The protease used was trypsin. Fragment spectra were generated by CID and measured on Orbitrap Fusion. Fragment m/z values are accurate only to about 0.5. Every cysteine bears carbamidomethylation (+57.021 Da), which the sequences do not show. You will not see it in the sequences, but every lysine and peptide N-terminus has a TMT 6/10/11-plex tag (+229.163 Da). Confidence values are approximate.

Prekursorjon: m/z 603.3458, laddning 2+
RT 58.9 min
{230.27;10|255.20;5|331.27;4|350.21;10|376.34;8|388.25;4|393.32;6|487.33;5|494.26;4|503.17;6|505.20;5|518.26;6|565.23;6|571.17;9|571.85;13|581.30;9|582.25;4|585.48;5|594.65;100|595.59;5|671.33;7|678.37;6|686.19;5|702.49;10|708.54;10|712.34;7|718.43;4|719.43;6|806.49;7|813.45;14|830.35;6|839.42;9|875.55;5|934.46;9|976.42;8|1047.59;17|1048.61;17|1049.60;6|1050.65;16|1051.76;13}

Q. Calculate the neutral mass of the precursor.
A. Applying (m/z − 1.00728) × 2 yields 1204.677 Da.

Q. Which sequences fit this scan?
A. YTALQQPR
Probability correct: 99%

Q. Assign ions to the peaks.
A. y2-NH3 = 255.20, b1 = 393.32, b2 = 494.26, b3 = 565.23, parent-H2O++ = 594.65, b4 = 678.37, y6 = 712.34, b5 = 806.49, y7 = 813.45, b6 = 934.46

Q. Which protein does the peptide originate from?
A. Dynein heavy chain 6 (PAPYR_5075, A0ABQ8UIG7), residues 4303 to 4310.